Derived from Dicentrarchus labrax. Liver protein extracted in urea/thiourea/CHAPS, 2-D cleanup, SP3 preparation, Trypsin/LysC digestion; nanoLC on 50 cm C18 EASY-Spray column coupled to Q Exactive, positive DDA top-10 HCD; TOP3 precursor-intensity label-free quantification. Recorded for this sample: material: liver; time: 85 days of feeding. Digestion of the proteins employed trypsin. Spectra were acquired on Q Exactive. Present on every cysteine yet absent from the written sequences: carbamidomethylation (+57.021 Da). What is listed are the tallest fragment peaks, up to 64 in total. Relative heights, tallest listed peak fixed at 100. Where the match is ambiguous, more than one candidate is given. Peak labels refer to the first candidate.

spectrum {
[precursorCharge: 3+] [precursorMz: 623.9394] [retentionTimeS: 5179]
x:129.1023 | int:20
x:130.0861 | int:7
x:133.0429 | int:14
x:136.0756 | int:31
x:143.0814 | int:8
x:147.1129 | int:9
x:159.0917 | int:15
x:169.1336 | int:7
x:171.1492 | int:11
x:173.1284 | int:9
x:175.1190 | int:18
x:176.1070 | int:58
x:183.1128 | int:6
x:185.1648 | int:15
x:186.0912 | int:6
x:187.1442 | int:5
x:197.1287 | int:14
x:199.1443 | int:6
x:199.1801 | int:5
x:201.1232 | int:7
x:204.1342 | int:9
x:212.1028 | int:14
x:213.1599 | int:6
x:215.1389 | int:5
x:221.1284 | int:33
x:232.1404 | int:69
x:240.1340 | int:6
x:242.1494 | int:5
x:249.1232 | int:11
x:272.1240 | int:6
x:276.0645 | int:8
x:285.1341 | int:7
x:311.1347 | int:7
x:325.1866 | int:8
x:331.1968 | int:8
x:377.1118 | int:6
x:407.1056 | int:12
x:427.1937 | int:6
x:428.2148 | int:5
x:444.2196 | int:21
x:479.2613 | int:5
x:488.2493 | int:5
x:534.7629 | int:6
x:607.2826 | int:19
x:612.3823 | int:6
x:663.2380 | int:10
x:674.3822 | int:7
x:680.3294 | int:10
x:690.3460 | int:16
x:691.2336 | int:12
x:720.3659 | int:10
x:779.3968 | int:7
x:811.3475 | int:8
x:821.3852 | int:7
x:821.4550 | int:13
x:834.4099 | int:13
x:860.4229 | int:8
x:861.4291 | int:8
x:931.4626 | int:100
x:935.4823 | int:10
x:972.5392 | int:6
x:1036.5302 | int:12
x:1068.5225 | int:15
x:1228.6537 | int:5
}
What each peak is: y1 175.1190, y2 232.1404, y4 444.2196, y5 607.2826, y6 720.3659, y7 834.4099, y8 931.4626, y9 1068.5225, y9++ 534.7629, y13++ 811.3475, b2 249.1232, y4-NH3 427.1937, a2 221.1284, int PN 212.1028, int CD 276.0645, int FH 285.1341, int PNI 325.1866, int TCD 377.1118, int CDM 407.1056, int PNIY 488.2493, imm(C(cam)) 133.0429, imm(Y) 136.0756
Peptide candidates:
1. FTCDMFHPNIYPDGR - firm
Chemical formula: C83H116N22O24S2 | Share of listed intensity explained: 51% | Bonds covered: 9 of 14 | Precursor neutral mass: 1868.796 Da | Order taken from the database: F1-T2, C3-F6, P12-D13